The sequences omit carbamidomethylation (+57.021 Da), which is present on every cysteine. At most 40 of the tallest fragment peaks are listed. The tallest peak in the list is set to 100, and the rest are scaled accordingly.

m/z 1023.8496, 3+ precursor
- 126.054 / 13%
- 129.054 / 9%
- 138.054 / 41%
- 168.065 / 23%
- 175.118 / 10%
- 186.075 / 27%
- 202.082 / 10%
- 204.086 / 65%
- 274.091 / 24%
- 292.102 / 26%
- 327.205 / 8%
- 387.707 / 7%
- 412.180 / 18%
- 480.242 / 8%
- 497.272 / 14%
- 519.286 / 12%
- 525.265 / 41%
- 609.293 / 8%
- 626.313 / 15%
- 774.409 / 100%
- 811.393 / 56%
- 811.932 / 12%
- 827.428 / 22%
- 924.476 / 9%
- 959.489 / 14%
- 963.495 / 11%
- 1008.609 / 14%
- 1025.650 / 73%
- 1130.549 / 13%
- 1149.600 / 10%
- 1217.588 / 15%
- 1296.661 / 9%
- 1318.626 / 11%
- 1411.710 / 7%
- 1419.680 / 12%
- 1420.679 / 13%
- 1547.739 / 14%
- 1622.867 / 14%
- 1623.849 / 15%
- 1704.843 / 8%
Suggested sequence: [Gln->pyro-Glu]-QVSNITNALSGQVAGVQTTSGNGQPGTGSTVR
Confidence: 90%
Lower-ranked matches: none
Modified residues: cyclisation to pyroglutamate on the N-terminus
Chemical formula: C125H209N41O49
Monoisotopic mass: 3068.5123 Da
Precursor error: +4.8 ppm
Explained intensity: 48%
Bonds covered: 14 of 31
Order not shown by the fragments: Q1-N4, N7-A8, S10-V16, G21-N22, G23-Q24, P25-T27, G28-V31
Labelled peaks: 175.118 y1; 202.082 int. SN; 387.707 y8^2+; 412.180 b4; 480.242 y10^2+; 497.272 a5; 519.286 y5; 525.265 b5; 609.293 y13^2+; 626.313 b6; 774.409 y8; 811.393 b8; 924.476 b9; 959.489 y10; 1130.549 y12; 1217.588 y13; 1318.626 y14; 1419.680 y15; 1420.679 y15 iso1; 1547.739 y16

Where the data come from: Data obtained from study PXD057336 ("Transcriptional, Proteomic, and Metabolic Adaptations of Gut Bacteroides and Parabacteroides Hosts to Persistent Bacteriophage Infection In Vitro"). For digestion, trypsin was used. The instrument in this experiment was Orbitrap Exploris 480; ions were fragmented by HCD.